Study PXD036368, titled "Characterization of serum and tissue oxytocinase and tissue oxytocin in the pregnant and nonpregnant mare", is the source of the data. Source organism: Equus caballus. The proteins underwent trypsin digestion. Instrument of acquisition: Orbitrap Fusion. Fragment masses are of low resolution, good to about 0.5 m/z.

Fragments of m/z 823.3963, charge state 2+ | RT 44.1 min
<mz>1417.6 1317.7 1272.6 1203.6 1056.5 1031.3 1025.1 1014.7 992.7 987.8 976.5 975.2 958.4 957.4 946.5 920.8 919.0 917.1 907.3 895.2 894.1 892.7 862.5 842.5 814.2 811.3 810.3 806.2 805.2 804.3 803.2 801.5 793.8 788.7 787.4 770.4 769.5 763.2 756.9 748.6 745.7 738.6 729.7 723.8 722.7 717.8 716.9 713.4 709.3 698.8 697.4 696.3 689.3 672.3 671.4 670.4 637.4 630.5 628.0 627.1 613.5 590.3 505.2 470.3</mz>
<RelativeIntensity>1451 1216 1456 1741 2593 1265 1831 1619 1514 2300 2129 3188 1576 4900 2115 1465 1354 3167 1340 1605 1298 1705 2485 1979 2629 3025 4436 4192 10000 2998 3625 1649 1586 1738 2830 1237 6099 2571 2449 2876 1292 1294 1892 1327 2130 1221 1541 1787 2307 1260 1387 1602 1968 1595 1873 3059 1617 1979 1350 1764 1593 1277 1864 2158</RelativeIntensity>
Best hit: GGDVNFVFTGFSVN[+0.9840]GK
Confidence: fairly confident
Mods: deamidation on N14 | Theoretical neutral mass: 1644.7784 Da | Mass error: -0.2 ppm | Explained intensity: 18% | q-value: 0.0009 | Organism: Equus caballus | Order taken from the database: G1-V4, G10-F11, S12-K16
Ion assignments: y5 505.2, b6 590.3, b7 689.3, y7 709.3, y8 810.3, y9 957.4, y9 isotope 958.4, b10-H2O 976.5, y10 1056.5, y11 1203.6, y12 1317.7